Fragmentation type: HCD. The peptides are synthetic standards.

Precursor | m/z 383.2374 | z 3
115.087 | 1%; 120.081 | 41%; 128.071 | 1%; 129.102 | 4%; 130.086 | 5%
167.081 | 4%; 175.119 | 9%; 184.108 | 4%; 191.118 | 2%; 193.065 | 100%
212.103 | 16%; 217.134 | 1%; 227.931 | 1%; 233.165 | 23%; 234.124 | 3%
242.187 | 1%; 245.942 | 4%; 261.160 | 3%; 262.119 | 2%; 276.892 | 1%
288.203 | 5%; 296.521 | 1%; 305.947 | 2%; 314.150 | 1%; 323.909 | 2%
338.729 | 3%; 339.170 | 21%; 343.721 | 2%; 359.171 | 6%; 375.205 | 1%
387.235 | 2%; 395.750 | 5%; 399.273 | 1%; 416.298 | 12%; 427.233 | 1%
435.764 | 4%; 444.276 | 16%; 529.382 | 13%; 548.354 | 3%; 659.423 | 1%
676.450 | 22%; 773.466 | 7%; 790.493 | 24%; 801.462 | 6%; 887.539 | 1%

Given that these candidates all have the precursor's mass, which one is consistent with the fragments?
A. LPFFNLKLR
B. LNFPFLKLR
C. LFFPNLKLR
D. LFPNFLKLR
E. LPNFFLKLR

Chosen: D (LFPNFLKLR). Count the b and y ions that match: 6 for A, 7 for B, 7 for C, 11 for D and 6 for E.

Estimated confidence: 0.99
Peak annotations: 120.081 -> imm F, 175.119 -> y1, 184.108 -> internal PN-CO, 212.103 -> internal PN, 233.165 -> a2, 234.124 -> internal NF-CO, 242.187 -> internal LK, 261.160 -> b2, 262.119 -> internal NF, 288.203 -> y2, 296.521 -> y7³⁺, 338.729 -> y5²⁺, 359.171 -> internal FPN, 375.205 -> internal NFL, 387.235 -> y6-NH3²⁺, 395.750 -> y6²⁺, 399.273 -> y3-NH3, 416.298 -> y3, 435.764 -> y7-NH3²⁺, 444.276 -> y7²⁺, 529.382 -> y4, 659.423 -> y5-NH3, 676.450 -> y5, 773.466 -> y6-NH3, 790.493 -> y6, 887.539 -> y7